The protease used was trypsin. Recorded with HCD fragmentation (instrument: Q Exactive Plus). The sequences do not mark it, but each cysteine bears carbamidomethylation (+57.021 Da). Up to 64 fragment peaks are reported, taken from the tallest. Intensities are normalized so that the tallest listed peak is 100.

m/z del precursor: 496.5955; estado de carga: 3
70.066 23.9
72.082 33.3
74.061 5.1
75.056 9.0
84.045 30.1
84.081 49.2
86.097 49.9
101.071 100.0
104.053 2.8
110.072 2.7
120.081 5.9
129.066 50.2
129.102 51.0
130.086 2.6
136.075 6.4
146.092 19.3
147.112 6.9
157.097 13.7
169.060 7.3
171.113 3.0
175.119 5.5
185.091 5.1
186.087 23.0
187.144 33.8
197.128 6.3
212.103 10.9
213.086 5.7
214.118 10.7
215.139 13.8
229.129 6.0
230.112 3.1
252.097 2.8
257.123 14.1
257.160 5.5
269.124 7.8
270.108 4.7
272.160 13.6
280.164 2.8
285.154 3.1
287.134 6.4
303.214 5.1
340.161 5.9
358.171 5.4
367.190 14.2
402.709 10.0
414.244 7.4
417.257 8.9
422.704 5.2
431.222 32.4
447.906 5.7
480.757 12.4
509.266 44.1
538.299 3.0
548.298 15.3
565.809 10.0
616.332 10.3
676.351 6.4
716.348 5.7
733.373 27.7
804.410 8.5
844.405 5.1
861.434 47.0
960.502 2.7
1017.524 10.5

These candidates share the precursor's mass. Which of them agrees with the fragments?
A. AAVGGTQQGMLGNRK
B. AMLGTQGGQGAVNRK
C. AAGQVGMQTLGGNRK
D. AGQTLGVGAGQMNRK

Candidate D: AGQTLGVGAGQMNRK. Tally of matched b and y ions: 4 for A, 6 for B, 5 for C and 21 for D.

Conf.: 99%
Ions assigned: y1 at 147.112, y1^2 at 74.061, y2 at 303.214, y3 at 417.257, y4 at 548.298, y5 at 676.351, y6 at 733.373, y6^2 at 367.190, y7 at 804.410, y7^2 at 402.709, y8 at 861.434, y8^2 at 431.222, y9 at 960.502, y9^2 at 480.757, y10 at 1017.524, y10^2 at 509.266, y11^2 at 565.809, y12^2 at 616.332, b2 at 129.066, b3 at 257.123, b4 at 358.171, y1-H2O at 129.102, y1-NH3 at 130.086, y6-NH3 at 716.348, y8-NH3 at 844.405, y8-NH3^2 at 422.704, b4-H2O at 340.161, a2 at 101.071, a3 at 229.129, int(GV) at 157.097, int(LG) at 171.113, int(GQ) at 186.087, int(TL-CO) at 187.144, int(TL-H2O) at 197.128, int(QT-H2O) at 212.103, int(GVG) at 214.118, int(TL) at 215.139, int(QT) at 230.112, int(GQT-H2O) at 269.124, int(TLG) at 272.160, int(GVGA) at 285.154, int(GQT) at 287.134, immonium V at 72.082, immonium Q-NH3 at 84.045, immonium K-NH3 at 84.081, immonium L/I at 86.097, immonium M at 104.053